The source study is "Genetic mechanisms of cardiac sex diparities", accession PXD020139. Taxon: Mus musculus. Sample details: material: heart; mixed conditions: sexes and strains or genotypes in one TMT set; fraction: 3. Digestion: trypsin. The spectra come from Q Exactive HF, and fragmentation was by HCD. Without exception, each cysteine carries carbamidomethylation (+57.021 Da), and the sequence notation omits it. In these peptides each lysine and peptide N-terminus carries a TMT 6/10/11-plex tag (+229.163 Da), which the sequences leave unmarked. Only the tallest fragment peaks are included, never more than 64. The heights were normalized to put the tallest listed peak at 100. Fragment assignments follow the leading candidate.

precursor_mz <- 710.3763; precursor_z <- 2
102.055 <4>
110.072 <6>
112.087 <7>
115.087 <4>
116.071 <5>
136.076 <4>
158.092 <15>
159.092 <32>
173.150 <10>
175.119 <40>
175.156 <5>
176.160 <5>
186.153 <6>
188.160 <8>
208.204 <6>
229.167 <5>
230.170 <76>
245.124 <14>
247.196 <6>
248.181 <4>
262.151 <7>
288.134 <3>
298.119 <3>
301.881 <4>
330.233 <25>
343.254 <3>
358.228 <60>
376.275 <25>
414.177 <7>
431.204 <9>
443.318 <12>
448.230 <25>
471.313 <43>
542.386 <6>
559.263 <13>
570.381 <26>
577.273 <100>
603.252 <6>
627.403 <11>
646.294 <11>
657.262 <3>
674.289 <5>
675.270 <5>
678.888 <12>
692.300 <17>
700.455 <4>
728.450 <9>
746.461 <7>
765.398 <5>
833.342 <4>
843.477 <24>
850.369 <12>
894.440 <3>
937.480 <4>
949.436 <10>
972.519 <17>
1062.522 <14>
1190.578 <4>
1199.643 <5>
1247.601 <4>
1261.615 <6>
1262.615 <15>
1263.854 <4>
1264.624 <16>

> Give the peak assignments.
175.119 [y1+]; 262.151 [y2+]; 448.230 [y3+]; 577.273 [y4+]; 692.300 [y5+]; 850.369 [y7+]; 949.436 [y8+]; 1062.522 [y9+]; 358.228 [b1+]; 471.313 [b2+]; 570.381 [b3+]; 627.403 [b4+]; 728.450 [b5+]; 843.477 [b6+]; 972.519 [b7+]; 158.092 [y1-NH3+]; 245.124 [y2-NH3+]; 431.204 [y3-NH3+]; 559.263 [y4-H2O+]; 674.289 [y5-H2O+]; 675.270 [y5-NH3+]; 833.342 [y7-NH3+]; 330.233 [a1+]; 443.318 [a2+]; 542.386 [a3+]; 700.455 [a5+]; 102.055 [immonium E]; 112.087 [immonium R-NH3]; 159.092 [immonium W]; 230.170 [tag ion]

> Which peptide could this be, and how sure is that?
QLVGTN[Deamidated]EWSR
Posterior probability: 99%

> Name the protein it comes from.
Titin (Ttn, A2ASS6), residues 16830 to 16839.

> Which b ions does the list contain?
b1, b2, b3, b4, b5, b6 and b7.

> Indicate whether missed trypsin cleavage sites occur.
Count: 0.

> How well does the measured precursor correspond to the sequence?
From the calculated m/z, 710.3751, an error of +1.7 ppm follows.